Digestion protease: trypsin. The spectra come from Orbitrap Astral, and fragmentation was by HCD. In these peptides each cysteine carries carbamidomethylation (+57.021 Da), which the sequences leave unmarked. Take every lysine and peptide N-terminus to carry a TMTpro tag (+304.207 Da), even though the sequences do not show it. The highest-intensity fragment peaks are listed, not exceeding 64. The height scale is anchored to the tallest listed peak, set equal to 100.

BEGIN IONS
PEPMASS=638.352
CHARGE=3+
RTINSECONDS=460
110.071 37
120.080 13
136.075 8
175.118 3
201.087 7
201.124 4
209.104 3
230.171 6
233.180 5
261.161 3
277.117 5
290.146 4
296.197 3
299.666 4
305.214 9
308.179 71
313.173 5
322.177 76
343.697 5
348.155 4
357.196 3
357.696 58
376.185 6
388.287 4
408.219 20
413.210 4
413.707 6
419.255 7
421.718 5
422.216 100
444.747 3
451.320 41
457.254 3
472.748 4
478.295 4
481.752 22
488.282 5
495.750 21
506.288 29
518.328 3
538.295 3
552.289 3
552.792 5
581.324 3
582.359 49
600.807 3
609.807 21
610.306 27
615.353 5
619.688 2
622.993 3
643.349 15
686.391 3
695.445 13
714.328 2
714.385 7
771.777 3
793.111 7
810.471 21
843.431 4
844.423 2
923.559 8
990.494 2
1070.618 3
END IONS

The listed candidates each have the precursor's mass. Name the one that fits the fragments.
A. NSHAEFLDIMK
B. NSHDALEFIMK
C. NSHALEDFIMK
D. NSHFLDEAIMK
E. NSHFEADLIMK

Candidate A. Matched b and y ions per candidate: 18 for A, 8 for B, 10 for C, 8 for D and 11 for E.

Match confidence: almost certain
Peak assignments: 451.32 (y1) | 582.36 (y2) | 695.45 (y3) | 810.47 (y4) | 923.56 (y5) | 1070.62 (y6) | 419.26 (b1) | 506.29 (b2) | 643.35 (b3) | 322.18 (b3^2) | 714.39 (b4) | 357.70 (b4^2) | 843.43 (b5) | 422.22 (b5^2) | 990.49 (b6) | 495.75 (b6^2) | 552.29 (b7^2) | 609.81 (b8^2) | 488.28 (b2-18) | 313.17 (b3-18^2) | 413.21 (b5-18^2) | 413.71 (b5-17^2) | 600.81 (b8-18^2) | 478.30 (a2) | 615.35 (a3) | 686.39 (a4) | 201.09 (internal AE) | 209.10 (internal HA) | 261.16 (internal FL) | 277.12 (internal EF) | 348.16 (internal AEF) | 376.19 (internal FLD) | 110.07 (imm(H)) | 120.08 (imm(F)) | 305.21 (tag ion) | 610.31 (b8^2+i)